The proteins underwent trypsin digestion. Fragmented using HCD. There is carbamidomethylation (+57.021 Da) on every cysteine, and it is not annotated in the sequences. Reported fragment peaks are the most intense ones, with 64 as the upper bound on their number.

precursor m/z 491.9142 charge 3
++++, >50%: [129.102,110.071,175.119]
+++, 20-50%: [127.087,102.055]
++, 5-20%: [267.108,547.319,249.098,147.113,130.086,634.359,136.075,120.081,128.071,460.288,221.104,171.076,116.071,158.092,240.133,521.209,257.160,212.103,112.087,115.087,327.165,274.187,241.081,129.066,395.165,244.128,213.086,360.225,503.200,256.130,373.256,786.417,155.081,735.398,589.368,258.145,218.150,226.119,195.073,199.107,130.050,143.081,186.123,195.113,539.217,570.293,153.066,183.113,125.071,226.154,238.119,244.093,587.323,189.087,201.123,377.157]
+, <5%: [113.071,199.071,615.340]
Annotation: 110.071 (immonium H), 175.119 (y1), 102.055 (a1), 267.108 (b2), 547.319 (y5), 249.098 (b2-H2O), 460.288 (y4), 158.092 (y1-NH3), 240.133 (int. GSL-H2O), 521.209 (b5-H2O), 257.160 (y2-NH3), 112.087 (immonium R-NH3), 274.187 (y2), 395.165 (b3), 373.256 (y3), 735.398 (y7), 258.145 (int. GSL), 539.217 (b5), 377.157 (b3-H2O)
Assignment: EHQGSLSTSSSVVR - firm
Precursor mass error: -0.8 ppm
Explained intensity: 40%
Bonds covered: 9 of 13
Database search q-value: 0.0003
Measured neutral mass: 1472.721 Da